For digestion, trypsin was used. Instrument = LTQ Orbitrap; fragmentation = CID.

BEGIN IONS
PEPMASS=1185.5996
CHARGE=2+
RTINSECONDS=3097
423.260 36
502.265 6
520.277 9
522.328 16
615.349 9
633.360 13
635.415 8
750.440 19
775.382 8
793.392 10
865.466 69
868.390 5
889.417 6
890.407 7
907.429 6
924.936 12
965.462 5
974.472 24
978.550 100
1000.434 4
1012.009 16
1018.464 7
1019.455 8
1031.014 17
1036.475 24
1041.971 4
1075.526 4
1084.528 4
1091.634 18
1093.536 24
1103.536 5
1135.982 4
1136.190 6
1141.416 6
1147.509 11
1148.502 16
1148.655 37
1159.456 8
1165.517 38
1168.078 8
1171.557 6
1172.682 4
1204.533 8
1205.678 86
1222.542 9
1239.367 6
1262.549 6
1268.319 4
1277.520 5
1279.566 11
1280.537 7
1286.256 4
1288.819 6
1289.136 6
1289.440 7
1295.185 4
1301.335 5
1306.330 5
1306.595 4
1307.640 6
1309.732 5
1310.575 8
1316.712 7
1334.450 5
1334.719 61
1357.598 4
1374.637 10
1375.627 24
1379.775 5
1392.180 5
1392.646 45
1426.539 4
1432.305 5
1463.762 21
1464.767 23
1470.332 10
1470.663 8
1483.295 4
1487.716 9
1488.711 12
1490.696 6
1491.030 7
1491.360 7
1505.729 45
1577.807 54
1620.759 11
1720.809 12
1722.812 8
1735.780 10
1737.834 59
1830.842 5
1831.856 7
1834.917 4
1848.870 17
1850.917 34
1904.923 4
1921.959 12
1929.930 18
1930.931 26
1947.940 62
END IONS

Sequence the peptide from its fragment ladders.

The neutral mass calculated from the precursor m/z 1185.5996 and charge 2+ is 2369.185 Da.

y series, read from the C-terminus, beginning at water plus a proton (19.018):
y ion 423.260: +404.242 = a stretch of undetermined residues
y ion 522.328: +99.068 = V
y ion 635.415: +113.087 = L/I
y ion 750.440: +115.025 = D
y ion 865.466: +115.026 = D
y ion 978.550: +113.084 = L/I
y ion 1091.634: +113.084 = L/I
y ion 1148.655: +57.021 = G
y ion 1205.678: +57.023 = G
y ion 1334.719: +129.041 = E
y ion 1463.762: +129.043 = E
y ion 1577.807: +114.045 = N
y ion 1737.834: +160.027 = C(+57.02)
y ion 1850.917: +113.083 = L/I
y ion 1921.959: +71.042 = A
Between the last y ion and the whole peptide (MH+): 448.23 = a stretch of undetermined residues

b fragments, read from the N-terminus, starting with one proton (1.007):
b ion 520.277: +519.270 = a stretch of undetermined residues
b ion 633.360: +113.083 = L/I
b ion 793.392: +160.032 = C(+57.02)
b ion 907.429: +114.037 = N
b ion 1036.475: +129.046 = E
b ion 1165.517: +129.042 = E
b ion 1222.542: +57.025 = G
b ion 1279.566: +57.024 = G
b ion 1392.646: +113.080 = L/I
b ion 1505.729: +113.083 = L/I
b ion 1620.759: +115.030 = D
b ion 1735.780: +115.021 = D
b ion 1848.870: +113.090 = L/I
b ion 1947.940: +99.070 = V
Whole peptide (MH+, less water) minus the last b ion: 404.24 = a stretch of undetermined residues

From these steps alone: [448.23 Da]ALC[Carbamidomethyl]NEEGGLLDDLV[404.242 Da]. L is written for L/I.

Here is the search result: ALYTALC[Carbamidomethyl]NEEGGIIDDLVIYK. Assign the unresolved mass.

448.23 = ALYT (calculated 448.232)
404.242 = IYK (calculated 404.242)
The whole peptide comes to 2369.182 Da, against 2369.185 measured.

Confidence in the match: confident, 99%
Fragment assignments:
* 978.55 = y8
* 1205.68 = y11
* 865.47 = y7
* 1947.94 = b18
* 1334.72 = y12
* 1737.83 = y15
* 1577.81 = y14
* 1392.65 = b13
* 1505.73 = b14
* 1165.52 = b10
* 1148.66 = y10
* 423.26 = y3
* 1850.92 = y16
* 1930.93 = b18-H2O iso1
* 1036.48 = b9
* 1093.54 = y19^2
* 1375.63 = b13-NH3
* 1464.77 = y13 iso1
* 1463.76 = y13
* 750.44 = y6
* 1091.63 = y9
* 1929.93 = b18-H2O
* 1848.87 = b17
* 1148.50 = b10-NH3
* 522.33 = y4
* 1012.01 = y18^2
* 633.36 = b6
* 1488.71 = b14-NH3
* 1720.81 = y15-NH3
* 1921.96 = y17
* 1620.76 = b15
* 1279.57 = b12
* 1147.51 = b10-H2O
* 1735.78 = b16
* 1374.64 = b13-H2O
* 793.39 = b7
* 520.28 = b5
* 1222.54 = b11
* 1487.72 = b14-H2O
* 615.35 = b6-H2O
* 1204.53 = b11-H2O
* 1019.46 = b9-NH3
* 635.42 = y5
* 775.38 = b7-H2O
* 1831.86 = b17-NH3
* 1018.46 = b9-H2O
* 1316.71 = y12-H2O
* 890.41 = b8-NH3
* 907.43 = b8
* 889.42 = b8-H2O
* 502.27 = b5-H2O
* 1830.84 = b17-H2O
* 1084.53 = y19-H2O^2
* 1904.92 = y17-NH3